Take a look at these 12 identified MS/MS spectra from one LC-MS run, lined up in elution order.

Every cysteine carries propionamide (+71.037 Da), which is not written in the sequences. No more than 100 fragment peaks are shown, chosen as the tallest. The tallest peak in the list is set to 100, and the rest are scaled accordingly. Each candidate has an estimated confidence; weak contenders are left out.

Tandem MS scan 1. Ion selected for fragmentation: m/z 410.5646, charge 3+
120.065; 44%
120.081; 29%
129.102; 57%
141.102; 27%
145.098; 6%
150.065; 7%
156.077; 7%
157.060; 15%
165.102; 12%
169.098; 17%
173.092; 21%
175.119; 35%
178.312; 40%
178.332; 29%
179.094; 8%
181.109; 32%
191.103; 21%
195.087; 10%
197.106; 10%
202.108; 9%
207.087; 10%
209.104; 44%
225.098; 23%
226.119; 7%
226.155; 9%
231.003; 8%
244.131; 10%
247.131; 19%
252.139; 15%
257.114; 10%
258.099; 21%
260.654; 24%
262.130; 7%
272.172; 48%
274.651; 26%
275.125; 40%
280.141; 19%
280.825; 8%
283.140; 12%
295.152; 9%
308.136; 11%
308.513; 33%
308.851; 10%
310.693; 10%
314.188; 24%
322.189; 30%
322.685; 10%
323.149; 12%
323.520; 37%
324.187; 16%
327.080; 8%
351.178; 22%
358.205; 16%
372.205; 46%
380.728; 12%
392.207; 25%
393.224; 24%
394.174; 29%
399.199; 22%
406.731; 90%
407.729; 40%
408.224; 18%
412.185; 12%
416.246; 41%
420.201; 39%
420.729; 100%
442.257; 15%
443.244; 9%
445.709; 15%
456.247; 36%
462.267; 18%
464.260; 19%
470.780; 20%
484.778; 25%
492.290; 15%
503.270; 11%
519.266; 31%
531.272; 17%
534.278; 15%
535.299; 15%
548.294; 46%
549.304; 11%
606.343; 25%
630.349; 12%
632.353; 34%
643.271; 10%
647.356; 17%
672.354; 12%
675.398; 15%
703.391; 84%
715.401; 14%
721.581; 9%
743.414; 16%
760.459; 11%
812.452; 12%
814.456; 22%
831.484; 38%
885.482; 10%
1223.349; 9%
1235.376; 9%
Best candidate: KPAGGHVLAHAAT, probability 99%
Fragment matches:
mz,ion
548.294,b6
120.065,y1
416.246,b9 2+
407.729,b9-NH3 2+
420.201,int PAGGH
831.484,b9
519.266,int PAGGHV
322.189,int LAH
274.651,b6 2+
484.778,b10 2+
393.224,b5-H2O
399.199,y4
814.456,b9-NH3
351.178,int GGHV
191.103,y2
173.092,y2-H2O
280.141,int AHA
169.098,b4-NH3 2+
531.272,b6-NH3
324.187,b7 2+
743.414,b8-NH3
283.140,int PAGG
323.149,int AGGH
380.728,b8 2+
244.131,y3-H2O
226.155,b2
226.119,int PAG

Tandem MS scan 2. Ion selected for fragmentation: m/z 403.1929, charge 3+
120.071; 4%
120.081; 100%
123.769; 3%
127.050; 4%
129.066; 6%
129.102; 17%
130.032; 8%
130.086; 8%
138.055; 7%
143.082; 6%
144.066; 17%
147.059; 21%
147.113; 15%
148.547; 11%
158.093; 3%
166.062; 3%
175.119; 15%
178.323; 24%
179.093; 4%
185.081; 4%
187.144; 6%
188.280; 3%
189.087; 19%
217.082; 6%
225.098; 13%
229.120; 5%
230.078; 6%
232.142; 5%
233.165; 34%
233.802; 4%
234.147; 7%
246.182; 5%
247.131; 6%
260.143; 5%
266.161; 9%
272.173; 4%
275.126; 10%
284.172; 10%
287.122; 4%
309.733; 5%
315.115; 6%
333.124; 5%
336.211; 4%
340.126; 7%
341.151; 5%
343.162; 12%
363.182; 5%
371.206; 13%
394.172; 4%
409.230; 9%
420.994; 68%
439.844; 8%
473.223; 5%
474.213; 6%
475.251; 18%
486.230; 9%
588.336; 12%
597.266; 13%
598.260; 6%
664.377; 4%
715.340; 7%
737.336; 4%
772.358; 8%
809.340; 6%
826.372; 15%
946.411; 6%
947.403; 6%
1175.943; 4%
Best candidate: FICGTQDSHK as its M+1 isotope, probability 99%
Fragment matches:
mz,ion
120.081,immonium F
233.165,a2
129.102,y1-H2O
147.113,y1
371.206,y3
597.266,y5-NH3
284.172,y2
486.230,y4
266.161,y2-H2O
772.358,y7
130.086,y1-NH3
340.126,int DSH
715.340,y6
946.411,y8
474.213,b4-H2O
315.115,int CGT-H2O
333.124,int CGT

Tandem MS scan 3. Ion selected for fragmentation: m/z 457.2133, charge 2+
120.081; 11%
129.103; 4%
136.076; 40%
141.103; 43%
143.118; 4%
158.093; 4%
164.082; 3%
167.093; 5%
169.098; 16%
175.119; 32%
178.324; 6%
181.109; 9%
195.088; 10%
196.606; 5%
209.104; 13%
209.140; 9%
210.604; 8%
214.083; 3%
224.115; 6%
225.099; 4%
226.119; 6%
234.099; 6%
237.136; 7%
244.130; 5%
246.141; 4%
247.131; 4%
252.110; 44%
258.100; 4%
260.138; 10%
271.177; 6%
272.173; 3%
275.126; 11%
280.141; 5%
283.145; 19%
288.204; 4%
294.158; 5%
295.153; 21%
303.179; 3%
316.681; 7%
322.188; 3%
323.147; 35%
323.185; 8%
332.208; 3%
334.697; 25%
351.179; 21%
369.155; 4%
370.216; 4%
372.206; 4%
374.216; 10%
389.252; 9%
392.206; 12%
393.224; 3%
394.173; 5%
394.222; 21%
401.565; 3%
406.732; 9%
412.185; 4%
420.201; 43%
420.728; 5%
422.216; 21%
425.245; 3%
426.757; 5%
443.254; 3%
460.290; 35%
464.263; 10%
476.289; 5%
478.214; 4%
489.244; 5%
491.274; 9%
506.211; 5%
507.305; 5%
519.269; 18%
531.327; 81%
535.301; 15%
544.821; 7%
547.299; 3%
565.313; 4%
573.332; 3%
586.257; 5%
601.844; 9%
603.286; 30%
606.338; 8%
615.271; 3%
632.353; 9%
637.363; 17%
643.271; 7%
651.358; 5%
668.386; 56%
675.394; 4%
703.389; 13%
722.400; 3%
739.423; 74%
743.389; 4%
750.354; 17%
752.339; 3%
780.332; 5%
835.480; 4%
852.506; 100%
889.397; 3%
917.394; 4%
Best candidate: YFNDAQR, probability 90%
Fragment matches:
mz,ion
136.076,immonium Y
175.119,y1
603.286,y5
283.145,a2
750.354,y6
120.081,immonium F
374.216,y3
586.257,y5-NH3
489.244,y4
158.093,y1-NH3
303.179,y2

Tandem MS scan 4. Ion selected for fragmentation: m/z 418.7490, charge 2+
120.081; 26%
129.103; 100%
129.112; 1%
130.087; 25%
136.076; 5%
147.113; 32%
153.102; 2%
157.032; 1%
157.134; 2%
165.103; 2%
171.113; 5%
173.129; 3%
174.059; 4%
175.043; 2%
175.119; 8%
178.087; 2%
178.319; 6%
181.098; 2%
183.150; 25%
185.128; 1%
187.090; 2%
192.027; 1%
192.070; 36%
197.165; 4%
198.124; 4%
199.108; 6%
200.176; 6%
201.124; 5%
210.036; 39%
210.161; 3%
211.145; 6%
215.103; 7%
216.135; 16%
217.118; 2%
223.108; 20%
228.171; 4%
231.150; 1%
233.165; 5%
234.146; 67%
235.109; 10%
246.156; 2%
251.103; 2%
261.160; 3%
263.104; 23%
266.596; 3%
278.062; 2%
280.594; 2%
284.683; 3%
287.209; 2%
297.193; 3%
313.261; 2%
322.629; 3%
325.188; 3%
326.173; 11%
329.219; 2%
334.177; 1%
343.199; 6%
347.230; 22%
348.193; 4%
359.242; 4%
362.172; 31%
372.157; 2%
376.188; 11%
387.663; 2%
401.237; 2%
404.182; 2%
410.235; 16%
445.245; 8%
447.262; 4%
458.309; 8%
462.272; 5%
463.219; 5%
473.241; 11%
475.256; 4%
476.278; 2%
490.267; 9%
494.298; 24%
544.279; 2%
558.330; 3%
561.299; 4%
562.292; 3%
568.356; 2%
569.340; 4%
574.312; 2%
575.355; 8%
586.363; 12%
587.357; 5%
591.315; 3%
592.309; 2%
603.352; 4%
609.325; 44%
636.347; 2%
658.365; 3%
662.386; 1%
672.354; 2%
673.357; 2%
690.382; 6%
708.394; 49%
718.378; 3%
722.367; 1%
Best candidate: KVDFLSK, probability 99%
Fragment matches:
mz,ion
129.103,y1-H2O
234.146,y2
708.394,y6
609.325,y5
147.113,y1
362.172,int VDF
120.081,immonium F
130.087,y1-NH3
494.298,y4
263.104,int DF
347.230,y3
216.135,y2-H2O
410.235,precursor-NH3 2+
376.188,int DFL
326.173,b3-NH3
473.241,b4-NH3
235.109,int DF-CO
490.267,b4
575.355,a5
215.103,int VD
200.176,a2
211.145,b2-NH3
343.199,b3
690.382,b6
462.272,a4
201.124,int LS
463.219,int DFLS
233.165,int FL-CO
603.352,b5
348.193,int FLS
228.171,b2
475.256,int VDFL
210.161,b2-H2O
591.315,y5-H2O
261.160,int FL
325.188,b3-H2O
173.129,int LS-CO
673.357,b6-NH3
217.118,y2-NH3
329.219,y3-H2O
662.386,a6

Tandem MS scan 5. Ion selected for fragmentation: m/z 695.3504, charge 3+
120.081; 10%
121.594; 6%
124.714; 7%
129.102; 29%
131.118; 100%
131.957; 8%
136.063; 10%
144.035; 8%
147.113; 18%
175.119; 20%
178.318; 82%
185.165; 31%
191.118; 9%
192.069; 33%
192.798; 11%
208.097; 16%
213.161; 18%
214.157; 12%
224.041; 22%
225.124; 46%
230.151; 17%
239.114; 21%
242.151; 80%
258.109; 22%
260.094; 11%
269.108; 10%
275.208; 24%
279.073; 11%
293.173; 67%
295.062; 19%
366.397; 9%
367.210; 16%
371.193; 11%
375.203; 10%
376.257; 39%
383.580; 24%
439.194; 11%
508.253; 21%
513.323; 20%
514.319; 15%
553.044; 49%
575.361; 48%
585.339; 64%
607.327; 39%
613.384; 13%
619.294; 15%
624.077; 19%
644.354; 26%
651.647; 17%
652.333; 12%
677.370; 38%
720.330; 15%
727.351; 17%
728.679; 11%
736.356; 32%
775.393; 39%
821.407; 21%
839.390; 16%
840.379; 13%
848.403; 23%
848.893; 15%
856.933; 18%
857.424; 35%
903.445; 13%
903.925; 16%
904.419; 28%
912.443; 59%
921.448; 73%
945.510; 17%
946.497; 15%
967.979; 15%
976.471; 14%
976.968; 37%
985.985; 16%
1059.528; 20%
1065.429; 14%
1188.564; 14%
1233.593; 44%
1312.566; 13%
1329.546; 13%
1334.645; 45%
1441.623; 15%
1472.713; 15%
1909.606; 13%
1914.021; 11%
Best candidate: LQEAGIHTCNGLMMHTKK as its M+1 isotope, probability 99%
Fragment matches:
mz,ion
242.151,b2
921.448,y16 2+
912.443,y16-H2O 2+
225.124,b2-NH3
1334.645,y11
1233.593,y10
376.257,y3
775.393,y6
976.968,y17-NH3 2+
736.356,y12 2+
129.102,y1-H2O
644.354,y5
275.208,y2
848.403,y15-NH3 2+
258.109,int EAG
821.407,y14 2+
513.323,y4
147.113,y1
856.933,y15 2+
727.351,y12-H2O 2+
945.510,y8
367.210,int HTK
976.471,y17-H2O 2+
214.157,a2
371.193,b3
375.203,b7 2+

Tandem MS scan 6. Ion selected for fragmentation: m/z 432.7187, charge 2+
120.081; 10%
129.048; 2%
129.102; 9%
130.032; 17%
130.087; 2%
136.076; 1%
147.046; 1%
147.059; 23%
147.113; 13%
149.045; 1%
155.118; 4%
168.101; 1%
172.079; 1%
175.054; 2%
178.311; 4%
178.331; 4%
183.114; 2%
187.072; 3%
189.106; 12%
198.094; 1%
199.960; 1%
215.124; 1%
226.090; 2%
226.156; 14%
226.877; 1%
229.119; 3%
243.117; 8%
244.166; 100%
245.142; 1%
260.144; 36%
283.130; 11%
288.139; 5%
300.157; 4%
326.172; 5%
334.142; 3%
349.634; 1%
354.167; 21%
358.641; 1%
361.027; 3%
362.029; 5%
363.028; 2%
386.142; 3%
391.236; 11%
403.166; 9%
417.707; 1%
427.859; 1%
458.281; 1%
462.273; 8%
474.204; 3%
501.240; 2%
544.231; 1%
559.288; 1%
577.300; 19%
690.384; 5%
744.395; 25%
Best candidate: CLDAFPK, probability 99%
Fragment matches:
mz,ion
244.166,y2
260.144,a2
147.059,a1
577.300,y5
226.156,y2-H2O
147.113,y1
391.236,y3
120.081,immonium F
403.166,b3
129.102,y1-H2O
462.273,y4
690.384,y6
288.139,b2
300.157,int LDA
474.204,b4
229.119,int LD
334.142,int DAF
187.072,int DA
130.087,y1-NH3
559.288,y5-H2O

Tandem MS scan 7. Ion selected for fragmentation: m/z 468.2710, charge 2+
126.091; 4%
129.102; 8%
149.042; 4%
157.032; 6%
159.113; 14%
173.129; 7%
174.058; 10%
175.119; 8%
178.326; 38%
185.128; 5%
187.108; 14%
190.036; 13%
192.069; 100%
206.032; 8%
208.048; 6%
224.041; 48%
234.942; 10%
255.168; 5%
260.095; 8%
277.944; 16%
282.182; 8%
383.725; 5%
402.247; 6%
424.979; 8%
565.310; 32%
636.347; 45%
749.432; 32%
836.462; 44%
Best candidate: VSLAYQVR, probability 99%
Fragment matches:
mz,ion
636.347,y5
836.462,y7
565.310,y4
749.432,y6
159.113,a2
187.108,b2
175.119,y1
282.182,b3-H2O
402.247,y3

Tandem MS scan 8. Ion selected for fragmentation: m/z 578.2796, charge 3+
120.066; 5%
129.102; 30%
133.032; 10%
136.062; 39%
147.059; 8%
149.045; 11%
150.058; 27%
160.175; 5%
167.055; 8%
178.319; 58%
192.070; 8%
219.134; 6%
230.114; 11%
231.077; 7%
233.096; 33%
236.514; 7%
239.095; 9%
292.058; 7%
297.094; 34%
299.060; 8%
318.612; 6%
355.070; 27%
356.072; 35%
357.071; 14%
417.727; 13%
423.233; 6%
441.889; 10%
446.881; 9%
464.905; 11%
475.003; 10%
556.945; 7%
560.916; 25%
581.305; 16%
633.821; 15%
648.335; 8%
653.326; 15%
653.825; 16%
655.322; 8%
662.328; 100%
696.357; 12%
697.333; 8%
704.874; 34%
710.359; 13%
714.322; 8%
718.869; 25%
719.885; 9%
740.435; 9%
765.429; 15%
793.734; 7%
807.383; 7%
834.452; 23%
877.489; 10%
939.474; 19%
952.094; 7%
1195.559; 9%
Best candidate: KLQEAGIHTCNGLM[Oxidation]M, probability 90%
Fragment matches:
mz,ion
662.328,b12 2+
297.094,y2
233.096,y2-CH4SO
150.058,y1
718.869,b13 2+
653.825,b12-H2O 2+ M+1
633.821,b11 2+
653.326,b12-H2O 2+
710.359,b13-NH3 2+
877.489,b8
740.435,b7
556.945,precursor-CH4SO 3+

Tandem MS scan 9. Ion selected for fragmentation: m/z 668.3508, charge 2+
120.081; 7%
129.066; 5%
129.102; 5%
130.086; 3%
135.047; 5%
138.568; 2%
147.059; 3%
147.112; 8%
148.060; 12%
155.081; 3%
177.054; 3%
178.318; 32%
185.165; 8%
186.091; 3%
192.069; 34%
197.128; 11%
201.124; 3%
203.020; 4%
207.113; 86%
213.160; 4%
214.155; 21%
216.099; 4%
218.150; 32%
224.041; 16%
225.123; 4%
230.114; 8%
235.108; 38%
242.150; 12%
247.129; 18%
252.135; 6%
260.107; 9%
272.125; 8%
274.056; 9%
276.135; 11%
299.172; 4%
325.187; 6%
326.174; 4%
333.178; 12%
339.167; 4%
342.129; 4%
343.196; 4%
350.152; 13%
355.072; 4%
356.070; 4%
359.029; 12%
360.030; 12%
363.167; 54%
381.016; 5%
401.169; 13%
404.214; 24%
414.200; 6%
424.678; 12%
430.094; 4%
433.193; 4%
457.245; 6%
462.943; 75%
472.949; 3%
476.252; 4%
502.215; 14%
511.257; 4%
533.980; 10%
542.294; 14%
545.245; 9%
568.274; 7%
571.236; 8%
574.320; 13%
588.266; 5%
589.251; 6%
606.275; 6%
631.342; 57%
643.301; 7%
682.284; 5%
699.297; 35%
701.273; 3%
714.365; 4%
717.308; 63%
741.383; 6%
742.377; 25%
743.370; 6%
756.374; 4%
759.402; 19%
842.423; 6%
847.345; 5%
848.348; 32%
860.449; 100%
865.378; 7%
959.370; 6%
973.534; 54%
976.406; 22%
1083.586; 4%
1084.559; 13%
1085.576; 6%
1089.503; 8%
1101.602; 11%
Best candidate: SFQITQGGIADAK, probability 99%
Fragment matches:
mz,ion
860.449,y9
207.113,a2
631.342,y7
973.534,y10
363.167,b3
235.108,b2
218.150,y2
742.377,y8-NH3
404.214,y4
214.155,int QI-CO
759.402,y8
542.294,y11-H2O 2+
1084.559,y11-NH3
574.320,y6
242.150,int QI
333.178,y3
1101.602,y11
276.135,int FQ
147.112,y1
230.114,int TQ
120.081,immonium F
325.187,int QIT-H2O
129.102,y1-H2O
476.252,b4
299.172,int GGIA
343.196,int QIT
1083.586,y11-H2O
130.086,y1-NH3
201.124,y2-NH3

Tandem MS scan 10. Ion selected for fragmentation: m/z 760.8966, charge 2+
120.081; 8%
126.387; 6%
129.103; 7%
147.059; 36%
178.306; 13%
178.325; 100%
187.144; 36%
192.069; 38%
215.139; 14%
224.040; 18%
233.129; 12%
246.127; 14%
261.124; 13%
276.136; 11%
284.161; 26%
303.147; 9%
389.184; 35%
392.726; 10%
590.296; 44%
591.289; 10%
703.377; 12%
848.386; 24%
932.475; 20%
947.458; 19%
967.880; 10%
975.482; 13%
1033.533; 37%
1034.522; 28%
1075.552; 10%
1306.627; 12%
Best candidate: TLCVTTQLPTNMK, probability 99%
Fragment matches:
mz,ion
590.296,y5
1033.533,y9
187.144,a2
389.184,b3
932.475,y8
215.139,b2
261.124,y2-NH3
703.377,y6
1306.627,y11
129.103,y1-H2O

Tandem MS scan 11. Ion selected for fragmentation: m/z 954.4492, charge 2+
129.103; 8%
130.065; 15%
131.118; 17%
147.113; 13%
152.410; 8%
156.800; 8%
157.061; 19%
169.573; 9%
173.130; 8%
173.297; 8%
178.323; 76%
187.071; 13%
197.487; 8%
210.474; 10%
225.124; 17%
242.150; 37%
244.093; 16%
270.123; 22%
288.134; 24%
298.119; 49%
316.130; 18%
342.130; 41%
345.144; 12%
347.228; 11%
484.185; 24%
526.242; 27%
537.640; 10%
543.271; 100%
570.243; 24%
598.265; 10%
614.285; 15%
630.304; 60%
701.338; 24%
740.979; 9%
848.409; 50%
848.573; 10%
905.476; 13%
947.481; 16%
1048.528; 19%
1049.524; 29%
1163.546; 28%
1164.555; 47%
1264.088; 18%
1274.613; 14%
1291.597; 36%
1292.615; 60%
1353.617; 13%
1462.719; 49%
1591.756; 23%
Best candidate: EWEGLQDTVFASPPCR as its M+2 isotope, probability 95%
Fragment matches:
mz,ion
543.271,y4
630.304,y5
848.409,y7
298.119,b2-H2O
1164.555,y10 M+1
1291.597,y11
1049.524,y9 M+1
1163.546,y10
526.242,y4-NH3
484.185,b4-H2O
288.134,a2
701.338,y6
1048.528,y9
316.130,b2
947.481,y8
345.144,int QDT

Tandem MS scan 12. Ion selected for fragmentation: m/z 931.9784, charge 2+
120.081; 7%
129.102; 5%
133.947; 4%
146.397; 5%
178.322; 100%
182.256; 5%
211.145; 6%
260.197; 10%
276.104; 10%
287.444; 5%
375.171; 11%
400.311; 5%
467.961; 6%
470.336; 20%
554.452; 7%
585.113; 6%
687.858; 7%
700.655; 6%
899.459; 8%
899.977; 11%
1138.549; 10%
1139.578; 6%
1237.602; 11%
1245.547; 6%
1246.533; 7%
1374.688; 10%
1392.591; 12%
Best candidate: M[Oxidation]QVLHVCSEMFPLLK as its M+1 isotope, probability 99%
Fragment matches:
mz,ion
470.336,y4
1392.591,b11
375.171,b3
260.197,y2
1138.549,y9
1374.688,y11
276.104,b2
120.081,immonium F
687.858,y11 2+
1245.547,b10
129.102,y1-H2O

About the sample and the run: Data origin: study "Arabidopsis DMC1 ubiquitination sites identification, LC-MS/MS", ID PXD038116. The study asks how the meiotic recombinase DMC1 of Arabidopsis is ubiquitinated and degraded. Recombinant DMC1 expressed in and purified from E. coli was ubiquitinated in vitro and analysed by LC-MS/MS to map ubiquitinated lysines. The sample: organism: Arabidopsis thaliana; material: recombinant DMC1 protein purified from Escherichia coli; treatment: in vitro ubiquitination assay. The peptides result from digestion with trypsin. Instrument: Orbitrap Fusion Lumos.